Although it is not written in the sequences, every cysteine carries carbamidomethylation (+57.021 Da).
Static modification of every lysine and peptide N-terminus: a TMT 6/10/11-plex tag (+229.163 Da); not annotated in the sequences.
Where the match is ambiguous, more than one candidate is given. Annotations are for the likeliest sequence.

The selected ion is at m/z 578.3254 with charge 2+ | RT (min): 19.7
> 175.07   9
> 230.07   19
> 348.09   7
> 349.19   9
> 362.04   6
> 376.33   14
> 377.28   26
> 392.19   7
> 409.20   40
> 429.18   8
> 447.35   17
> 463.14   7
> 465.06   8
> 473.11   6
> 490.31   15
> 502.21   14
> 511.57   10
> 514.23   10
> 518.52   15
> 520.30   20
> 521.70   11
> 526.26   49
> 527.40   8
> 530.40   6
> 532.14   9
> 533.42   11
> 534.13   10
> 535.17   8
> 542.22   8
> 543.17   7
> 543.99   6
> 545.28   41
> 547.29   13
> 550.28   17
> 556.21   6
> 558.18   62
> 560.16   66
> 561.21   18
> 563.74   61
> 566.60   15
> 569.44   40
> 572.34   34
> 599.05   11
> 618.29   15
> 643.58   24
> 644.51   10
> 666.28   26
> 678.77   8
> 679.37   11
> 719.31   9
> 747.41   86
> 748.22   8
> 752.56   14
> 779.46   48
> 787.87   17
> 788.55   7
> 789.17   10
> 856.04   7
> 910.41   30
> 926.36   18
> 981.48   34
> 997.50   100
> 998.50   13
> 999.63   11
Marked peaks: {"y1 +R": 175.07, "y3 +YA": 409.20, "y6 +GAE": 666.28, "y7 +L": 779.46, "b1 +F": 377.28, "b2 +L": 490.31, "b3 +G": 547.29, "b4 +A": 618.29, "b5 +E": 747.41, "b6 +Y": 910.41, "b7 +A": 981.48, "y3-NH3": 392.19, "a1": 349.19, "precursor-H2O^2": 569.44, "b5 iso1": 748.22}
Proposed sequence: FLGAEYAR, confident, 99%
Modified residues: only the fixed ones | Formula: C51[13C]4H83N12[15N]O14 | Calculated mass: 1154.6287 Da | Precursor error: +6.5 ppm | Backbone bonds with an ion: 7 of 7 | Source protein: Uronate isomerase (uxaC, Q8XAI7) | Neutral mass: 1154.636 Da | Residues the ladder does not order: none

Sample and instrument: The material is from Escherichia coli. Conditions of this sample: strain: DH5-alpha; material: cell lysate digest; medium: LB broth. Protein cleavage by trypsin. Note that the data were acquired on Orbitrap Fusion with CID fragmentation. Fragment masses are of low resolution, good to about 0.5 m/z.